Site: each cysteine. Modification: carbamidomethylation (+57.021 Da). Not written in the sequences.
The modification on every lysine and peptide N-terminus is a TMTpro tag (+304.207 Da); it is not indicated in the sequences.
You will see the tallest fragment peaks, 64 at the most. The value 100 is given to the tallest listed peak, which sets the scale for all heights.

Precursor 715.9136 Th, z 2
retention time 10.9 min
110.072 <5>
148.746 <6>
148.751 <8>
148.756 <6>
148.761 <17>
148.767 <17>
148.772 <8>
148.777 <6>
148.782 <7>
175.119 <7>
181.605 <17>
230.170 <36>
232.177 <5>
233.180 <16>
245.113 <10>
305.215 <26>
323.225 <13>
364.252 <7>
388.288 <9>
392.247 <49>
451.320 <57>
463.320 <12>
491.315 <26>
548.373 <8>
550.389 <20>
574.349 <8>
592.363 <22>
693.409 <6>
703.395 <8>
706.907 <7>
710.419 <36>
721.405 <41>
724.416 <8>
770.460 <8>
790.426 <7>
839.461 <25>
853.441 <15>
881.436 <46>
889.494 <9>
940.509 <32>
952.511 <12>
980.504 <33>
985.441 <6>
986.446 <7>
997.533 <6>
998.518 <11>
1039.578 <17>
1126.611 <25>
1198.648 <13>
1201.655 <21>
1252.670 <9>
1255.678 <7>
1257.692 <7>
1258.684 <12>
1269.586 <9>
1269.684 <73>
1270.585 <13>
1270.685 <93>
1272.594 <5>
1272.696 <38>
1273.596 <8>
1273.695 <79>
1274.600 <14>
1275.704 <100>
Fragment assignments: y1 451.320, b1 392.247, b5 881.436, b4 721.405, y3 710.419, b6 980.504, y5 940.509, tag ion 305.215, b2 491.315, y4 839.461, b3 592.363, y2 550.389, y6 1039.578, a5 853.441, a2 463.320, a6 952.511, b4-18 703.395, b3-18 574.349, a1 364.252, parent-18(2+) 706.907, a4 693.409
Proposed sequence: SVTECVK
Probability: 0.99
Modified residues: only the fixed ones | Elemental formula: C49[13C]14H109N11[15N]4O19S | Theoretical neutral mass: 1429.8096 Da | Error: +2.1 ppm | Cleavages seen: 6 of 6 | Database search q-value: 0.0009 | Protein match: Poly(rC)-binding protein 1 (Pcbp1, P60335) | Residues: 154-160 | Observed mass: 1429.813 Da | Termini: one end was not made by the enzyme | Order not shown by the fragments: none

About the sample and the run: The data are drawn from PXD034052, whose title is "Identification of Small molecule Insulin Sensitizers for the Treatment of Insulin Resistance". The biological material was derived from Mus musculus. Experimental condition: multiplex: pooled TMTpro-16plex channels of mixed experimental conditions. Digestion protease: trypsin. Instrument = Orbitrap Eclipse; fragmentation = HCD.